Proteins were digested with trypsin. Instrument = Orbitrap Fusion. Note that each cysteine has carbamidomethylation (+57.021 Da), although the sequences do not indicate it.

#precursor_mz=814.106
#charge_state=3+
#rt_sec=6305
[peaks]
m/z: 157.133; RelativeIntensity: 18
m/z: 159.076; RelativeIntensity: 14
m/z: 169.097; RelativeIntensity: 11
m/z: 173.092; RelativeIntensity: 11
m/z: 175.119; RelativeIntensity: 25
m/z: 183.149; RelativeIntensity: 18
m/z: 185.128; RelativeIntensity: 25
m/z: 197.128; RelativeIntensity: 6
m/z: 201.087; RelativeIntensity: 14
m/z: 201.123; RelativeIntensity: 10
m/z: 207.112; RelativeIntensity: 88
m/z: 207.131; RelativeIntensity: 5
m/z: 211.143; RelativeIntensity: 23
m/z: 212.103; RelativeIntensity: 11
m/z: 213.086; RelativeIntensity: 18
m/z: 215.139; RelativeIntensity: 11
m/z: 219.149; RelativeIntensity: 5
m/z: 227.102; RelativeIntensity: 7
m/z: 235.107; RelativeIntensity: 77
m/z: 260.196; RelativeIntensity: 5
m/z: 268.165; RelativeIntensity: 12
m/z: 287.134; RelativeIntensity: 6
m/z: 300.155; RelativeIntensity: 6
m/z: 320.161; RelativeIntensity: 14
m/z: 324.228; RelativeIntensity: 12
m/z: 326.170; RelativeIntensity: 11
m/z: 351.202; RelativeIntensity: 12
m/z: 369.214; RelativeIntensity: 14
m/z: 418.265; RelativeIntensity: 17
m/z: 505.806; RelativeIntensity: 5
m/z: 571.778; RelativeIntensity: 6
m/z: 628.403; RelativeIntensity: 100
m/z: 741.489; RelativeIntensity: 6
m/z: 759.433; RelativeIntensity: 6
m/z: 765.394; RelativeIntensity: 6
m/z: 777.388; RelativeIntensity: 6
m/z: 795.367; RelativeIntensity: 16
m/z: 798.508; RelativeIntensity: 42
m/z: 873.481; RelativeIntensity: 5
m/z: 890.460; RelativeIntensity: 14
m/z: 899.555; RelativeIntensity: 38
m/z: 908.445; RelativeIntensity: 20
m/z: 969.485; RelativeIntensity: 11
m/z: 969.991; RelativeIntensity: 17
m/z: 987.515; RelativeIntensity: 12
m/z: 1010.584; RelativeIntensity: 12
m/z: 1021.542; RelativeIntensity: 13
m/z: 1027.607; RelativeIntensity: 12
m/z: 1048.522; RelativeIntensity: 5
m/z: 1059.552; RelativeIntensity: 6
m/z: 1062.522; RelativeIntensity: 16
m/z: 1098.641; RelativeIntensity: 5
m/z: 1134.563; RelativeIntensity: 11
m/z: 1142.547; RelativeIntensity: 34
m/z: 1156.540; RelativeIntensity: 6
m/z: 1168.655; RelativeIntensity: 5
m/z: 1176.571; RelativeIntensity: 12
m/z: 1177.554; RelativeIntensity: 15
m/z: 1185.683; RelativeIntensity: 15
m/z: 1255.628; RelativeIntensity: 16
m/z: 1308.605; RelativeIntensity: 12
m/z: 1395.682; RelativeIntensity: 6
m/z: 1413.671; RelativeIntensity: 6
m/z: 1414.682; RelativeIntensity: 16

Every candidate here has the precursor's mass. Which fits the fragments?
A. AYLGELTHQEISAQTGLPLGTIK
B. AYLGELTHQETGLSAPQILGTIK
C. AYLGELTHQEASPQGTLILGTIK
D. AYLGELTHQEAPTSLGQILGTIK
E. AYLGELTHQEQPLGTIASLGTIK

(A)
Ion types: b and y; matched: 13 for A, 6 for B, 5 for C, 5 for D and 5 for E.

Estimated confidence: 99%
Fragment annotation:
ion	m/z
int(SA)	159.076
int(LP-CO)	183.149
int(LT-H2O)	197.128
y4-NH3++	201.123
a2	207.112
int(LP)	211.143
int(LT)	215.139
b2	235.107
y2	260.196
int(GLP)	268.165
int(SAQ)	287.134
int(LGE)	300.155
int(LPL)	324.228
int(TGLP)	369.214
y4	418.265
b10++	571.778
y6	628.403
y7	741.489
y8	798.508
y9	899.555
y10-NH3	1010.584
y10	1027.607
y11	1098.641
b10	1142.547
y12-NH3	1168.655
y12	1185.683
b11	1255.628
b13-H2O	1395.682